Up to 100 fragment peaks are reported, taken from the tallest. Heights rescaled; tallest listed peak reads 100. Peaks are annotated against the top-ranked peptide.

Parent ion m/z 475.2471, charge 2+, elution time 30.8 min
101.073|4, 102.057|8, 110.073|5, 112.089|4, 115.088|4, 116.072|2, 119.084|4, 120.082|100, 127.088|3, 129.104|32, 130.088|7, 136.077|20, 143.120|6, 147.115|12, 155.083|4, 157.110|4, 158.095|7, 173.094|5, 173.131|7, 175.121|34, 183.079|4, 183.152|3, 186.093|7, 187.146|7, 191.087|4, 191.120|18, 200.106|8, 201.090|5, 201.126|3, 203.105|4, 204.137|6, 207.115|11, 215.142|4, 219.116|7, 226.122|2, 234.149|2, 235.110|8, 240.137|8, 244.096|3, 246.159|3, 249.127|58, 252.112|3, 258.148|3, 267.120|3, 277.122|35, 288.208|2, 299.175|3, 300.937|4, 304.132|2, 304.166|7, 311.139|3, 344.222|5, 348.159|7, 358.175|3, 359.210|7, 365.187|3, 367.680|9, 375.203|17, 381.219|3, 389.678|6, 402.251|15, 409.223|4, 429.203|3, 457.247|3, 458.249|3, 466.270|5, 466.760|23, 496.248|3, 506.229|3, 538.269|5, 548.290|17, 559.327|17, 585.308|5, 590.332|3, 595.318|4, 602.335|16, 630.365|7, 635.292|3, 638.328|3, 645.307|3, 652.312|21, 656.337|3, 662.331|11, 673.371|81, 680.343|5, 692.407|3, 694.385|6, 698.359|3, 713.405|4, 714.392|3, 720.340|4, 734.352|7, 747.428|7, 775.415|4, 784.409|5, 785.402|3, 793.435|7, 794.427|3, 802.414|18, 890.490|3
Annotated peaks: 175.121 = y1 +R | 304.166 = y2 +E | 375.203 = y3 +A | 602.335 = y5 +QV | 673.371 = y6 +A | 802.414 = y7 +E | 277.122 = b2 +FE | 348.159 = b3 +A | 157.110 = y1-18 | 158.095 = y1-17 | 358.175 = y3-17 | 457.247 = y4-17 | 585.308 = y5-17 | 784.409 = y7-18 | 249.127 = a2 | 173.094 = int. EA-28 | 183.079 = int. EA-18 | 200.106 = int. AQ | 201.090 = int. EA | 299.175 = int. AQV | 101.073 = imm(Q) | 102.057 = imm(E) | 112.089 = imm(R-17) | 120.082 = imm(F)
Ranked matches:
#1 FEAQVAER: 0.99
Modifications: none | Chemical formula: C41H64N12O14 | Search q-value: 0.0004 | Precursor neutral mass: 948.480 Da
Further peaks fit a co-eluting peptide: RLYDNIR/2 at m/z 475.27, with 288.208 = y2 | 402.251 = y3 | 548.290 = b4 | 662.331 = b5 | 680.343 = y5 | 775.415 = b6 | 793.435 = y6

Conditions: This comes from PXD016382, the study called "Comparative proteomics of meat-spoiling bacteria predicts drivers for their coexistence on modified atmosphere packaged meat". Sample details: material: bacterial cells; medium: meat simulation medium; time: exponential growth phase. Digestion of the proteins employed trypsin. How were the spectra acquired? On Q Exactive HF-X, using HCD.